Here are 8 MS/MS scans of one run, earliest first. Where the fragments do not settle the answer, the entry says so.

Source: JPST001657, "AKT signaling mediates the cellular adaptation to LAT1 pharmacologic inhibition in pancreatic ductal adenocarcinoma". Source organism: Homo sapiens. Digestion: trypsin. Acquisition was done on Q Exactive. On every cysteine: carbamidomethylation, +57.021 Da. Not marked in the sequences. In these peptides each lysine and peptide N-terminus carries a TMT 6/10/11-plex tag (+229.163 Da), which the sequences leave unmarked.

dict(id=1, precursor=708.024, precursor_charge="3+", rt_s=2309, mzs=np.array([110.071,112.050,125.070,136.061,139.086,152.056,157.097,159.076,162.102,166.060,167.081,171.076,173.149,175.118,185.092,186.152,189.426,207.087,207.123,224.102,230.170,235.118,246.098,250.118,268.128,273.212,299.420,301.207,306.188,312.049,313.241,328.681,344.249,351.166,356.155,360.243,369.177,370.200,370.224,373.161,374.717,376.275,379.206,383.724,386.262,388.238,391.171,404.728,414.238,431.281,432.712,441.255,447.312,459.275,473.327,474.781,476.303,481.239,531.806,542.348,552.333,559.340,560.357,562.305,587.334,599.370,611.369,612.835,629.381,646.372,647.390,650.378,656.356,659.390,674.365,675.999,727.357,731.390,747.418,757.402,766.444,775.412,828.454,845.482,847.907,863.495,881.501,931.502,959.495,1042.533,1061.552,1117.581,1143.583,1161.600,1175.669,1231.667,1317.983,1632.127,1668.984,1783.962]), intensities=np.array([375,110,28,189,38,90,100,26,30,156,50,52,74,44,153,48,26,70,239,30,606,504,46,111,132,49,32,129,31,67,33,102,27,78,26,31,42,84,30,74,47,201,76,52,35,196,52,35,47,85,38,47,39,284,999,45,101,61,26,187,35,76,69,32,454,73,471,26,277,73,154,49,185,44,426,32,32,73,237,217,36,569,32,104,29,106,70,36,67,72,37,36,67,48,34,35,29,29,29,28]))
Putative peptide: ASAQSTPSTTPHS[+79.9663]SPK
ID confidence: 50%
Could also be: ASAQSTPSTTPHSS[+79.9663]PK, probability 40%; ASAQSTPSTT[+79.9663]PHSSPK, probability 5%
Too few site-determining ions to place the modification firmly.
Protein's organism: Homo sapiens
Assignments under the best match: 376.275 [y1+] | 473.327 [y2+] | 560.357 [y3+] | 727.357 [y4+] | 432.712 [y5++] | 481.239 [y6++] | 301.207 [b1+] | 388.238 [b2+] | 459.275 [b3+] | 587.334 [b4+] | 674.365 [b5+] | 775.412 [b6+] | 959.495 [b8+] | 1161.600 [b10+] | 542.348 [y3-H2O+] | 629.381 [y4-H3PO4+] | 766.444 [y5-H3PO4+] | 383.724 [y5-H3PO4++] | 863.495 [y6-H3PO4+] | 370.224 [b2-H2O+] | 656.356 [b5-H2O+] | 757.402 [b6-H2O+] | 1042.533 [b9-H2O+] | 1143.583 [b10-H2O+] | 273.212 [a1+] | 360.243 [a2+] | 431.281 [a3+] | 559.340 [a4+] | 646.372 [a5+] | 747.418 [a6+] | 931.502 [a8+] | 157.097 [internal PS-CO] | 159.076 [internal SA] | 167.081 [internal PS-H2O] | 185.092 [internal PS] | 207.123 [internal PH-CO] | 235.118 [internal PH] | 110.071 [Imm-H] | 230.170 [cleaved tag]

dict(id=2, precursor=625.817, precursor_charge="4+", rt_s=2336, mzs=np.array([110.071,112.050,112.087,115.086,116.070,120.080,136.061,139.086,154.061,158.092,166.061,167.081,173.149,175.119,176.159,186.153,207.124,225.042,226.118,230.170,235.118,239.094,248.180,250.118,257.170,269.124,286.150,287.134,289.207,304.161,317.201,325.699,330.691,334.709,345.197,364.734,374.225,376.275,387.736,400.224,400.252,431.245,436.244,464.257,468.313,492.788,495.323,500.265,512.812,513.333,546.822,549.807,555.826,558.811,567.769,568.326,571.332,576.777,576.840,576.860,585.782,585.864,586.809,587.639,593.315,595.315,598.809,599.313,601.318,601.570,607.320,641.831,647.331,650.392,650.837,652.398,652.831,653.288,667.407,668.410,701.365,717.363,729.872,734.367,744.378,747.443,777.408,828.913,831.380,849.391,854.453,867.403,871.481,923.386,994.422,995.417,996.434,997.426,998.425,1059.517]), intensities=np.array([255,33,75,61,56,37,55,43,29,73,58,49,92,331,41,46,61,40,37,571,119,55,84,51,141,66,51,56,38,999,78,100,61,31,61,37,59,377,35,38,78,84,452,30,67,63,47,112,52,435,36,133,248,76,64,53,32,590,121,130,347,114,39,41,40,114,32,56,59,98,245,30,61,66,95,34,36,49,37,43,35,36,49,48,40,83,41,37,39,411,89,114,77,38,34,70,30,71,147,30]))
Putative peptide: VRPSSDLNN[+0.9840]S[+79.9663]TGQSPHHK
ID confidence: 80%
Could also be: VRPSSDLNNSTGQS[+79.9663]PHHK with an M+1 precursor, probability 5%
Protein's organism: Homo sapiens
Assignments under the best match: 376.275 [y1+] | 513.333 [y2+] | 257.170 [y2++] | 650.392 [y3+] | 325.699 [y3++] | 747.443 [y4+] | 374.225 [y4++] | 871.481 [b6+] | 436.244 [b6++] | 492.788 [b7++] | 549.807 [b8++] | 607.320 [b9++] | 495.323 [y2-H2O+] | 595.315 [y9-H3PO4++] | 652.831 [y10-H3PO4++] | 468.313 [b2-NH3+] | 652.398 [b4-NH3+] | 854.453 [b6-NH3+] | 598.809 [b9-NH3++] | 641.831 [b10-H3PO4++] | 601.318 [p-H3PO4++++] | 269.124 [internal TGQ-H2O] | 287.134 [internal TGQ] | 110.071 [Imm-H] | 112.087 [Imm-R-NH3] | 230.170 [cleaved tag] | 601.570 [p-H3PO4++++ isotope]

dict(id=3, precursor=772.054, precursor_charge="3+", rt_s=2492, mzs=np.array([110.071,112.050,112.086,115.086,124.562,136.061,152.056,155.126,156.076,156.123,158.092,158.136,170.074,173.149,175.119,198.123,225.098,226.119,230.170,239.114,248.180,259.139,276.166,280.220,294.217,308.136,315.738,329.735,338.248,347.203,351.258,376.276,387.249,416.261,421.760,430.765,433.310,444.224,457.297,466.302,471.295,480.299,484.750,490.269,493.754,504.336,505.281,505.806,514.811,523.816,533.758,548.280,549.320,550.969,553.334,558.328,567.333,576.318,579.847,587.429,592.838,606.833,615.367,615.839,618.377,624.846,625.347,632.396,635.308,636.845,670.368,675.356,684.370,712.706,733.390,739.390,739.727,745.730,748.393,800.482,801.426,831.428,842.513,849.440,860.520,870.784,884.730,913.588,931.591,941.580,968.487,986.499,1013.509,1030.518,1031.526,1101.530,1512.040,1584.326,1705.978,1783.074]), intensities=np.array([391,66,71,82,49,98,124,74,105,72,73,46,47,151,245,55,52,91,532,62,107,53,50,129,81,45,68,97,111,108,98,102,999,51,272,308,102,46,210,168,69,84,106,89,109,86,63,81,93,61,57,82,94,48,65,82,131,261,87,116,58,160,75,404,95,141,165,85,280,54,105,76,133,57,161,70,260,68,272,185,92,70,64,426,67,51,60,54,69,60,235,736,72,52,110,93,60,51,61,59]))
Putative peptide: KADSVSS[+79.9663]N[+0.9840]HTLSSNATR
ID confidence: 90%
Modifications: phosphorylation on S7 and deamidation on N8; Elemental formula: C86[13C]8H159N26[15N]2O37P; Protein's organism: Homo sapiens
Assignments: 175.119 [y1+] | 276.166 [y2+] | 347.203 [y3+] | 548.280 [y5+] | 635.308 [y6+] | 748.393 [y7+] | 849.440 [y8+] | 986.499 [y9+] | 493.754 [y9++] | 1101.530 [y10+] | 587.429 [b1+] | 294.217 [b1++] | 329.735 [b2++] | 387.249 [b3++] | 860.520 [b4+] | 430.765 [b4++] | 480.299 [b5++] | 523.816 [b6++] | 158.092 [y1-NH3+] | 259.139 [y2-NH3+] | 444.224 [y4-NH3+] | 831.428 [y8-H2O+] | 968.487 [y9-H2O+] | 484.750 [y9-H2O++] | 842.513 [b4-H2O+] | 421.760 [b4-H2O++] | 941.580 [b5-H2O+] | 471.295 [b5-H2O++] | 514.811 [b6-H2O++] | 558.328 [b7-H3PO4++] | 615.839 [b8-H3PO4++] | 684.370 [b9-H3PO4++] | 739.390 [p-H3PO4+++] | 239.114 [internal HT] | 110.071 [Imm-H] | 112.086 [Imm-R-NH3] | 230.170 [cleaved tag]

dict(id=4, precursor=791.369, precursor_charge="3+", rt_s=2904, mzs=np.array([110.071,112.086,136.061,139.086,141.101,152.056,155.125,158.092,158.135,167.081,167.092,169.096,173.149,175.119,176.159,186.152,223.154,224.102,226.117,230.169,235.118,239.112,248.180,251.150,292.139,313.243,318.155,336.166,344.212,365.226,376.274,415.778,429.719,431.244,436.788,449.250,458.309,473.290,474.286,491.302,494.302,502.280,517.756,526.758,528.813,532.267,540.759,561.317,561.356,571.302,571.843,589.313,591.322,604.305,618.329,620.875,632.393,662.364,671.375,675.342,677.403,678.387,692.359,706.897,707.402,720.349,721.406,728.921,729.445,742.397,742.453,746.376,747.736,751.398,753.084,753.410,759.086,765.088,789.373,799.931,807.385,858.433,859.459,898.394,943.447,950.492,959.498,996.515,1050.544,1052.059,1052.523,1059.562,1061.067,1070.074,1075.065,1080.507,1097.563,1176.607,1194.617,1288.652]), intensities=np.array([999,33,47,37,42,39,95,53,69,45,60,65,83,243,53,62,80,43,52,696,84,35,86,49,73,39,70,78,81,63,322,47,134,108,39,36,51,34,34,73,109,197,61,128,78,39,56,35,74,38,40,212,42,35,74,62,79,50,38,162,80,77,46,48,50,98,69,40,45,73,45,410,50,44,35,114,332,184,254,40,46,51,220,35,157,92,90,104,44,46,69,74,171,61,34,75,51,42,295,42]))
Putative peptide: NSASMS[+79.9663]PGHPTHLAAAASAER
ID confidence: 99%
Modifications: phosphorylation on S6; Elemental formula: C92[13C]4H156N30[15N]O35PS; Protein's organism: Homo sapiens
Assignments: 175.119 [y1+] | 604.305 [y6+] | 675.342 [y7+] | 746.376 [y8+] | 859.459 [y9+] | 996.515 [y10+] | 1097.563 [y11+] | 1194.617 [y12+] | 344.212 [b1+] | 431.244 [b2+] | 502.280 [b3+] | 589.313 [b4+] | 720.349 [b5+] | 158.092 [y1-NH3+] | 1176.607 [y12-H2O+] | 571.302 [b4-H2O+] | 789.373 [b6-H3PO4+] | 943.447 [b8-H3PO4+] | 1080.507 [b9-H3PO4+] | 540.759 [b9-H3PO4++] | 474.286 [a3+] | 561.317 [a4+] | 692.359 [a5+] | 292.139 [internal PGH] | 318.155 [internal HPT-H2O] | 336.166 [internal HPT] | 449.250 [internal PTHL] | 591.322 [internal PTHLAA] | 110.071 [Imm-H] | 112.086 [Imm-R-NH3] | 230.169 [cleaved tag]

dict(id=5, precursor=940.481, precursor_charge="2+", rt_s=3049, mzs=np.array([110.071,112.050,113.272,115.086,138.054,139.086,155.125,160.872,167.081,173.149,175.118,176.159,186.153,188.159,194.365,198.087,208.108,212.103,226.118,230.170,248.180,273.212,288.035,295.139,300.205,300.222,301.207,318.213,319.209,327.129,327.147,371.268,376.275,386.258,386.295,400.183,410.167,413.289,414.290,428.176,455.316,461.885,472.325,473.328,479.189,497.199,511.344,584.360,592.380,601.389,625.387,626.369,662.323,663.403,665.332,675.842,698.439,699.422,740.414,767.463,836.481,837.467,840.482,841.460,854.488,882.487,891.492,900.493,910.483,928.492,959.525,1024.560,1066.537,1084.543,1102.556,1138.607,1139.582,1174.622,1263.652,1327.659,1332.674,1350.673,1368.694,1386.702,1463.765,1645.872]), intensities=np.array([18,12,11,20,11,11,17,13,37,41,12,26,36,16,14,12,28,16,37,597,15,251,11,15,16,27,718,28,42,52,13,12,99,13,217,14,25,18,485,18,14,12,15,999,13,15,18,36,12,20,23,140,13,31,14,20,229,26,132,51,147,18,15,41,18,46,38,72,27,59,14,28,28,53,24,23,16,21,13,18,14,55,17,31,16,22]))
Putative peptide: ALPN[+0.9840]NTS[+79.9663]SSPQPK
ID confidence: 70%
Could also be: ALPNN[+0.9840]TS[+79.9663]SSPQPK, probability 15%
Protein's organism: Homo sapiens
Assignments under the best match: 376.275 [y1+] | 473.328 [y2+] | 601.389 [y3+] | 698.439 [y4+] | 301.207 [b1+] | 414.290 [b2+] | 511.344 [b3+] | 626.369 [b4+] | 740.414 [b5+] | 841.460 [b6+] | 455.316 [y2-H2O+] | 584.360 [y3-NH3+] | 767.463 [y5-H2O+] | 854.488 [y6-H2O+] | 1368.694 [y11-H3PO4+] | 910.483 [b7-H3PO4+] | 1084.543 [b9-H3PO4+] | 273.212 [a1+] | 386.295 [a2+] | 891.492 [p-H3PO4++] | 226.118 [internal PQ] | 327.129 [internal PN[+0.9840]N] | 400.183 [internal SSPQ] | 428.176 [internal PN[+0.9840]NT] | 230.170 [cleaved tag]

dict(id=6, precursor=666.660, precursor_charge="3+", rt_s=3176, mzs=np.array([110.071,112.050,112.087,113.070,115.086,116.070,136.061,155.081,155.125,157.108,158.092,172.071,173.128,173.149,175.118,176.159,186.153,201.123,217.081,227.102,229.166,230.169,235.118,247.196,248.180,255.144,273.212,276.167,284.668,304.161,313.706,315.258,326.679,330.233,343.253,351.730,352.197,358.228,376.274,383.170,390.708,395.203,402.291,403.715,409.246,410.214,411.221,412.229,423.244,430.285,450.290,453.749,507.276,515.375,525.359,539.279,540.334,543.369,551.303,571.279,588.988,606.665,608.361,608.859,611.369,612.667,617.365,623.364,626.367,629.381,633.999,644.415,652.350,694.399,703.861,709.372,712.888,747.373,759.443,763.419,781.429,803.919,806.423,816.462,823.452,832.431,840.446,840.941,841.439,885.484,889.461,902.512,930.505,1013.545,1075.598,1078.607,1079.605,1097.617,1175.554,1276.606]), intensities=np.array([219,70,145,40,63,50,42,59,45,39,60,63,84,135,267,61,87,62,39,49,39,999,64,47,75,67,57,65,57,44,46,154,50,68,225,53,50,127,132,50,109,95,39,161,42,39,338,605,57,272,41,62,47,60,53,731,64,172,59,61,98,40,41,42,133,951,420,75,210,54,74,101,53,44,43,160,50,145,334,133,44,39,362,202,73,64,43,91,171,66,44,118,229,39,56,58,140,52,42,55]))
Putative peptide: LSITDGNM[+15.9949]PGTRPAS[+79.9663]R
ID confidence: 80%
Could also be: LSITDGNM[+15.9949]PGT[+79.9663]RPASR, probability 15%
Too few site-determining ions to place the modification firmly.
Protein's organism: Homo sapiens
Assignments under the best match: 175.118 [y1+] | 343.253 [b1+] | 430.285 [b2+] | 543.369 [b3+] | 644.415 [b4+] | 759.443 [b5+] | 816.462 [b6+] | 930.505 [b7+] | 157.108 [y1-H2O+] | 158.092 [y1-NH3+] | 412.229 [y4-H3PO4+] | 284.668 [y5-H3PO4++] | 823.452 [y8-H3PO4+] | 571.279 [y11-H3PO4++] | 525.359 [b3-H2O+] | 1013.545 [b8-CH4SO+] | 315.258 [a1+] | 402.291 [a2+] | 515.375 [a3+] | 902.512 [a7+] | 633.999 [p-H3PO4+++] | 112.087 [Imm-R-NH3] | 230.169 [cleaved tag]

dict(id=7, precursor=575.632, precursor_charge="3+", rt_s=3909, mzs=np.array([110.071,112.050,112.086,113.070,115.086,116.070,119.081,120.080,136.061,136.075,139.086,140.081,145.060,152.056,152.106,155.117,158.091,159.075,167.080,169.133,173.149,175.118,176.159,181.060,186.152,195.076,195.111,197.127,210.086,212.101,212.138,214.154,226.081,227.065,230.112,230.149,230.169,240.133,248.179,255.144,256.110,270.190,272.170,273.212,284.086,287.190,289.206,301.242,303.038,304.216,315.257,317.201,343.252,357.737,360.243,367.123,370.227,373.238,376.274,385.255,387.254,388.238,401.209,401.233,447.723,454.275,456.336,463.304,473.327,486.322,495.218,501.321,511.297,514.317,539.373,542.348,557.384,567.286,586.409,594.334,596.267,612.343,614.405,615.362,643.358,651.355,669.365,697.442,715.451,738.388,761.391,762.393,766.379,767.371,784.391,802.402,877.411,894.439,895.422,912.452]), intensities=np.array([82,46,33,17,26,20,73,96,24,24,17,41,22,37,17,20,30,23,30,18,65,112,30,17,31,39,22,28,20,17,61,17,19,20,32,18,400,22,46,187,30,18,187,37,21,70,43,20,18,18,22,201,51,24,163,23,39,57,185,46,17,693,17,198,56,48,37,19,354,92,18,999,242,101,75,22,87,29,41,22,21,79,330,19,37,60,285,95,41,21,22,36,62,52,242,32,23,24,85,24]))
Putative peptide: SALLTQNGTGS[+79.9663]LPR with an M+1 precursor
ID confidence: 90%
Modifications: phosphorylation on S11; Elemental formula: C67[13C]4H124N20[15N]O26P; Protein's organism: Homo sapiens
Assignments: 175.118 [y1+] | 272.170 [y2+] | 385.255 [y3+] | 317.201 [b1+] | 388.238 [b2+] | 501.321 [b3+] | 614.405 [b4+] | 715.451 [b5+] | 158.091 [y1-NH3+] | 255.144 [y2-NH3+] | 454.275 [y4-H3PO4+] | 511.297 [y5-H3PO4+] | 612.343 [y6-H3PO4+] | 669.365 [y7-H3PO4+] | 370.227 [b2-H2O+] | 697.442 [b5-H2O+] | 289.206 [a1+] | 360.243 [a2+] | 473.327 [a3+] | 586.409 [a4+] | 159.075 [internal GT] | 212.101 [internal TQ-H2O] | 230.112 [internal TQ] | 112.086 [Imm-R-NH3] | 230.169 [cleaved tag]

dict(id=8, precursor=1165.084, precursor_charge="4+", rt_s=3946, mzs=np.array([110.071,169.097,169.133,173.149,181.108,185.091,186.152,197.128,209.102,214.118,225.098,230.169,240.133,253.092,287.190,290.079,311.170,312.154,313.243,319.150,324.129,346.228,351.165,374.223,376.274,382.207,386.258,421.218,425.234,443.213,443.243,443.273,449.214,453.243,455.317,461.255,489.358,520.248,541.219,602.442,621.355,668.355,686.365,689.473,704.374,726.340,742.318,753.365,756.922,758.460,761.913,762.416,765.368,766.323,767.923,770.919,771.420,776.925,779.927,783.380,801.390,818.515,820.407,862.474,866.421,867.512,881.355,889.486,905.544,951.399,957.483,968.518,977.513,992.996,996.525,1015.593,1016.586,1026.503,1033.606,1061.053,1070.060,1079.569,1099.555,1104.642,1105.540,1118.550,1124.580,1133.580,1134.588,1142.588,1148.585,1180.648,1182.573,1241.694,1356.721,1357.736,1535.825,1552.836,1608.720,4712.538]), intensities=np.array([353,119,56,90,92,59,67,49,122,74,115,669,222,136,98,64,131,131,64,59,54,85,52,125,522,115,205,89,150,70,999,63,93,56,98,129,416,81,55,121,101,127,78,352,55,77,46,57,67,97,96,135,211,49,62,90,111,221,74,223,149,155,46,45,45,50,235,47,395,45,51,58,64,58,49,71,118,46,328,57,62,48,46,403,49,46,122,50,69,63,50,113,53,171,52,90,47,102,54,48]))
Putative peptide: GSSPQN[+0.9840]T[+79.9663]TTPKPSVEGQQPAAAAACEPVDHAQSESILK
ID confidence: 90%
Modifications: deamidation on N6 and phosphorylation on T7; Elemental formula: C186[13C]12H322N50[15N]3O71PS; Protein's organism: Homo sapiens
Assignments: 376.274 [y1+] | 489.358 [y2+] | 602.442 [y3+] | 689.473 [y4+] | 818.515 [y5+] | 905.544 [y6+] | 1033.606 [y7+] | 1104.642 [y8+] | 1241.694 [y9+] | 621.355 [y9++] | 1356.721 [y10+] | 1552.836 [y12+] | 776.925 [y12++] | 287.190 [b1+] | 374.223 [b2+] | 461.255 [b3+] | 686.365 [b5+] | 801.390 [b6+] | 1118.550 [b17++] | 1182.573 [b18++] | 1015.593 [y7-H2O+] | 1016.586 [y7-NH3+] | 1535.825 [y12-NH3+] | 767.923 [y12-H2O++] | 443.243 [b3-H2O+] | 668.355 [b5-H2O+] | 783.380 [b6-H2O+] | 770.919 [b11-H3PO4++] | 1133.580 [b18-H3PO4++] | 346.228 [a2+] | 169.097 [internal PA] | 169.133 [internal PV-CO] | 181.108 [internal HA-CO] | 185.091 [internal SP] | 197.128 [internal PV] | 209.102 [internal HA] | 214.118 [internal AAA] | 225.098 [internal DH-CO] | 240.133 [internal PAA] | 253.092 [internal DH] | 290.079 [internal CE] | 311.170 [internal PAAA] | 312.154 [internal PVD] | 324.129 [internal DHA] | 382.207 [internal PAAAA] | 449.214 [internal PVDH] | 453.243 [internal PAAAAA] | 455.317 [internal PK] | 520.248 [internal PVDHA] | 867.512 [internal PKPSVE] | 110.071 [Imm-H] | 230.169 [cleaved tag] | 771.420 [b11-H3PO4++ isotope]